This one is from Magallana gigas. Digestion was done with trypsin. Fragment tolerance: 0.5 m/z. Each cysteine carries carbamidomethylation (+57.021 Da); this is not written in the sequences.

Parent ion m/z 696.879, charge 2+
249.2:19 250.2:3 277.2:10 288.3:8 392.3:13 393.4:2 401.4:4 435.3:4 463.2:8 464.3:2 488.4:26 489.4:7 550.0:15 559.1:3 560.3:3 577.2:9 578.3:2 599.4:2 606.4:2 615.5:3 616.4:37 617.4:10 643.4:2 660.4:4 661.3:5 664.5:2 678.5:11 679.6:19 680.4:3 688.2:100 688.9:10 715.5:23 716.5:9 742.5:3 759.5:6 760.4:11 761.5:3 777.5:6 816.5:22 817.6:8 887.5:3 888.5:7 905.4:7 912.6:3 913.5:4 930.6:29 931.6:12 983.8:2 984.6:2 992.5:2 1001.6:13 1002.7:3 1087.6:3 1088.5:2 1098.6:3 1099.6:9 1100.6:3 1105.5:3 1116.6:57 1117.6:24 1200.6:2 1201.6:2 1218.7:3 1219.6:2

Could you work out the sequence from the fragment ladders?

Neutral mass 1391.743 Da (precursor m/z 696.879, 2+).

y ladder (C-terminus first), start = water + proton (19.018):
y2 288.3: +269.3 = possibly L/I + R
y3 401.4: +113.1 = L/I
y4 488.4: +87.0 = S
y5 616.4: +128.0 = K/Q
y6 715.5: +99.1 = V
y7 816.5: +101.0 = T
y8 930.6: +114.1 = N
y9 1001.6: +71.0 = A
y10 1116.6: +115.0 = D
The last y ion falls 276.2 short of MH+, which corresponds to possibly E + F, or E + M(+15.99), or L/I + Y

b ladder, read from the N-terminal end, beginning with a proton (1.007):
b2 277.2: +276.2 = possibly E + F, or E + M(+15.99), or L/I + Y
b3 392.3: +115.1 = D
b4 463.2: +70.9 = A
b5 577.2: +114.0 = N
b7 777.5: +200.3 = possibly A + E, or L/I + S, or T + V
b8 905.4: +127.9 = K/Q
b9 992.5: +87.1 = S
b10 1105.5: +113.0 = L/I
b11 1218.7: +113.2 = L/I
MH+ less water exceeds the last b ion by 156.0, corresponding to R

Together the steps give [276.2]DANTV(K/Q)SLLR, with each open stretch written as its mass. Read L as L or I.

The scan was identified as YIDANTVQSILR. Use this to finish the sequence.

276.2 = YI (calculated 276.147)
Whole peptide: calculated 1391.741 Da, measured 1391.743.

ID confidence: confident
Peaks accounted for: a2+ (249.2) | b2+ (277.2) | y2+ (288.3) | b3+ (392.3) | b3+ 13C (393.4) | y3+ (401.4) | a4+ (435.3) | b4+ (463.2) | b4+ 13C (464.3) | y4+ (488.4) | y4+ 13C (489.4) | y10-H2O++ (550.0) | b5+ (577.2) | b5+ 13C (578.3) | y5-NH3+ (599.4) | y11++ (615.5) | y5+ (616.4) | y5+ 13C (617.4) | b6-H2O+ (660.4) | b6-NH3+ (661.3) | p-H2O++ (688.2) | y6+ (715.5) | y6+ 13C (716.5) | b7-H2O+ (759.5) | b7-NH3+ (760.4) | b7-NH3+ 13C (761.5) | b7+ (777.5) | y7+ (816.5) | y7+ 13C (817.6) | b8-H2O+ (887.5) | b8-NH3+ (888.5) | b8+ (905.4) | y8-H2O+ (912.6) | y8-NH3+ (913.5) | y8+ (930.6) | y8+ 13C (931.6) | y9-NH3+ (984.6) | b9+ (992.5) | y9+ (1001.6) | y9+ 13C (1002.7) | b10-H2O+ (1087.6) | y10-H2O+ (1098.6) | y10-NH3+ (1099.6) | y10-NH3+ 13C (1100.6) | b10+ (1105.5) | y10+ (1116.6) | y10+ 13C (1117.6) | b11-H2O+ (1200.6) | b11+ (1218.7) | b11+ 13C (1219.6)